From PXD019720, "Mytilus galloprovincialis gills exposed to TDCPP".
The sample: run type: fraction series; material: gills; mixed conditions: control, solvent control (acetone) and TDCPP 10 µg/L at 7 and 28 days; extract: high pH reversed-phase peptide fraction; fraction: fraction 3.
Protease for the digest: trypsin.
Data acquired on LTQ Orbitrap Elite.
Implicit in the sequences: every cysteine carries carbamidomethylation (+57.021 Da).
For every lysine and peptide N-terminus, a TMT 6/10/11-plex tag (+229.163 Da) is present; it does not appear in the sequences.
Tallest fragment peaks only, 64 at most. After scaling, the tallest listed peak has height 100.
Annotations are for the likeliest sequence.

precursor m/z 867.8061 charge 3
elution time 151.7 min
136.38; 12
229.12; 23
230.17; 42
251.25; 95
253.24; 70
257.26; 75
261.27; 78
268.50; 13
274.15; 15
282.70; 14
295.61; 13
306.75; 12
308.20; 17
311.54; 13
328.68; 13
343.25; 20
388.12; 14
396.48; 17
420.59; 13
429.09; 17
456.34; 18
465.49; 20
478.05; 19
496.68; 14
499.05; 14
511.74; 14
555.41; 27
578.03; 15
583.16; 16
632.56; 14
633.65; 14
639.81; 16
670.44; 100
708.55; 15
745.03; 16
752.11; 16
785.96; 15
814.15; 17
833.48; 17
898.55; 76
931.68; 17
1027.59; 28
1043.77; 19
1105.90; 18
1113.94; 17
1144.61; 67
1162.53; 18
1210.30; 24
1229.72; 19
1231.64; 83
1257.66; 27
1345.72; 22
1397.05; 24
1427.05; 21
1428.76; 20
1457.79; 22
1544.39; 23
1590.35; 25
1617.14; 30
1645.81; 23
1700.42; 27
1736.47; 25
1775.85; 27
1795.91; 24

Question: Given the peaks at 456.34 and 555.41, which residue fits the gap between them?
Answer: It works out to 99.07, which fits valine (V) (residue mass 99.07).

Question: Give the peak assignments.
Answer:
tag ion: 230.17
b1: 343.25
b2: 456.34
b3: 555.41
b4: 670.44
b6: 898.55
b7: 1027.59
y7: 1144.61
y8: 1231.64
b9: 1257.66
y10-NH3: 1428.76
b11: 1457.79

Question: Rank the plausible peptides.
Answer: {"LLVDIDEETLSPEEQKER": "near certain"}